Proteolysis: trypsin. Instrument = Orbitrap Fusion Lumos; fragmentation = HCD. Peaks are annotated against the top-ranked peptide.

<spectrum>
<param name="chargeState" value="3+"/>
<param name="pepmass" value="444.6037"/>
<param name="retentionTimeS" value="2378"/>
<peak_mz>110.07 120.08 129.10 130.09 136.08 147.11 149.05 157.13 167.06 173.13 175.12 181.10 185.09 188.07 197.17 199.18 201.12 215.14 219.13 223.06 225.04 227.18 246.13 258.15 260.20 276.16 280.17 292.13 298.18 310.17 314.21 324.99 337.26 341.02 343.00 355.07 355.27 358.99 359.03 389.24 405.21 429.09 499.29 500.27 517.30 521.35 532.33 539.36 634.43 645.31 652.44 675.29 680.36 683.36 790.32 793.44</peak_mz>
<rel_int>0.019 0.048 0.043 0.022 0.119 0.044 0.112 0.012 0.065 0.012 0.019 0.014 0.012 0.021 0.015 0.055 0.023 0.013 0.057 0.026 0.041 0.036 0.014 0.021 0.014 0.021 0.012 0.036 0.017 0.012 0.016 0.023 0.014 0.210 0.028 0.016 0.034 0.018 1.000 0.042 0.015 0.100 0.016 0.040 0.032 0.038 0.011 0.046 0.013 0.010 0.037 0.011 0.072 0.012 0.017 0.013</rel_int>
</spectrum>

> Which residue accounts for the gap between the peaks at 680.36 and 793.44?
That is a gap of 113.08, so it matches leucine or isoleucine (L/I) (residue mass 113.08).

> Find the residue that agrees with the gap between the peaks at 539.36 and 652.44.
That is a gap of 113.08, so it matches leucine or isoleucine (L/I) (residue mass 113.08).

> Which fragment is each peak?
147.11 -> y1, 276.16 -> y2, 389.24 -> y3, 517.30 -> y4, 680.36 -> y5, 793.44 -> y6, 355.27 -> b3, 539.36 -> b5, 652.44 -> b6, 129.10 -> y1-H2O, 130.09 -> y1-NH3, 258.15 -> y2-H2O, 499.29 -> y4-H2O, 500.27 -> y4-NH3, 337.26 -> b3-H2O, 521.35 -> b5-H2O, 634.43 -> b6-H2O, 280.17 -> int. LPS-H2O, 298.18 -> int. LPS, 405.21 -> int. LYQ, 136.08 -> Y immonium

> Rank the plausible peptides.
KLLPSLYQLEK
Probability: 0.99

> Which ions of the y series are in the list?
y1, y2, y3, y4, y5 and y6.

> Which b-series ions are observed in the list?
b3, b5 and b6.